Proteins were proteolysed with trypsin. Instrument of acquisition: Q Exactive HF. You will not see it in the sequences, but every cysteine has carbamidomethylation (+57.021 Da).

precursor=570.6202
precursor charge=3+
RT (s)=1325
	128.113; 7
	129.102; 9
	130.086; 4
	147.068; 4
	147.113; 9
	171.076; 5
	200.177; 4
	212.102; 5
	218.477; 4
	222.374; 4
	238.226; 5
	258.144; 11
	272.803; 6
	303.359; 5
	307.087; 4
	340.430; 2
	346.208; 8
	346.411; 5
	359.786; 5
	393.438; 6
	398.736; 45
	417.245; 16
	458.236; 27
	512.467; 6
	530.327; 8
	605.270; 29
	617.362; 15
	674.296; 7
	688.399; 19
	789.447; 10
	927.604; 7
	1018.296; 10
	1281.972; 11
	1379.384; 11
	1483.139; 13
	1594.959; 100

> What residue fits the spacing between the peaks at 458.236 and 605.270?
It works out to 147.034, which fits methionine (M) with oxidation (residue mass 147.035).

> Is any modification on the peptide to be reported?
Yes, this peptide carries oxidation on M5.

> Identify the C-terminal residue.
Lysine, written K.

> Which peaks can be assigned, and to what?
  147.113 y1 +K
  346.208 y3 +AQ
  417.245 y4 +A
  530.327 y5 +L
  617.362 y6 +S
  688.399 y7 +A
  789.447 y8 +T
  458.236 b4
  605.270 b5 +M[Oxidation]
  129.102 y1-H2O
  130.086 y1-NH3
  258.144 y2-NH3
  674.296 b6-H2O

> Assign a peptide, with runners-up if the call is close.
RATEM[Oxidation]STQTASLAAQK, probability 0.99

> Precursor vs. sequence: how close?
The m/z calculates to 570.6211, so the error is -1.5 ppm.

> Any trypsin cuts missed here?
Missed sites: 1, after R1.